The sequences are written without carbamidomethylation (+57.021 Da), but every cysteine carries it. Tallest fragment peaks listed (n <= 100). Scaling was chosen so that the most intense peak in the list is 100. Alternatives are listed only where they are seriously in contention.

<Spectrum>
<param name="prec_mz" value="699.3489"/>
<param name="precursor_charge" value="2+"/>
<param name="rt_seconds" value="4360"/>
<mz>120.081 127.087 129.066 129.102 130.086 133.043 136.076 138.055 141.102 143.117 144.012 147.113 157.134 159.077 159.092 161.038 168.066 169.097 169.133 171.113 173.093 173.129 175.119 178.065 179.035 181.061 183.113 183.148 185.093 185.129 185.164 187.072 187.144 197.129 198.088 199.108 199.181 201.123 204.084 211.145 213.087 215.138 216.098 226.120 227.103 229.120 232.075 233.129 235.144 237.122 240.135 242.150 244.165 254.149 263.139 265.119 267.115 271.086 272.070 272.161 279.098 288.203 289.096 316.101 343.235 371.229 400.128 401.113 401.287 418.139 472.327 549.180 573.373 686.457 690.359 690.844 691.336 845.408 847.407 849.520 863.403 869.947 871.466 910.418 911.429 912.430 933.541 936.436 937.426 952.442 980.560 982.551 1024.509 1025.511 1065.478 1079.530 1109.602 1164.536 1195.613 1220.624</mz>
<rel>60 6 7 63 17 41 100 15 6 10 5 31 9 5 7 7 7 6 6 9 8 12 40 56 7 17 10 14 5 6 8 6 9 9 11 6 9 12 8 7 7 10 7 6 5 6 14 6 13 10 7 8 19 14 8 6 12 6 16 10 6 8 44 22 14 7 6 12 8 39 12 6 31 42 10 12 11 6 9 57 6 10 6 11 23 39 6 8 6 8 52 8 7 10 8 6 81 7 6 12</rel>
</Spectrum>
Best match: CQEMYLTAIIR
Confidence: 99%
Chemical formula: C60H100N16O18S2 | Source protein: Multiple inositol polyphosphate phosphatase 1 (minpp1a, A0A8P4GIA8) | Residues the ladder does not order: C1-Q2
Assignments:
175.119	y1
288.203	y2
401.287	y3
472.327	y4
573.373	y5
686.457	y6
849.520	y7
980.560	y8
1109.602	y9
289.096	b2
418.139	b3
549.180	b4
1220.624	y10-NH3
271.086	b2-H2O
272.070	b2-NH3
400.128	b3-H2O
401.113	b3-NH3
133.043	a1
157.134	int AI-CO
173.093	int TA
185.129	int AI
187.144	int LT-CO
197.129	int LT-H2O
215.138	int LT
136.076	immonium Y

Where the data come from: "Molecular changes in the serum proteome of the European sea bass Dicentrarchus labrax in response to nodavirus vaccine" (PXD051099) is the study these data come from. The sample material stems from Dicentrarchus labrax. Recorded for this sample: material: blood serum. Digestion protease: trypsin. The mass spectrometer was Orbitrap Exploris 480.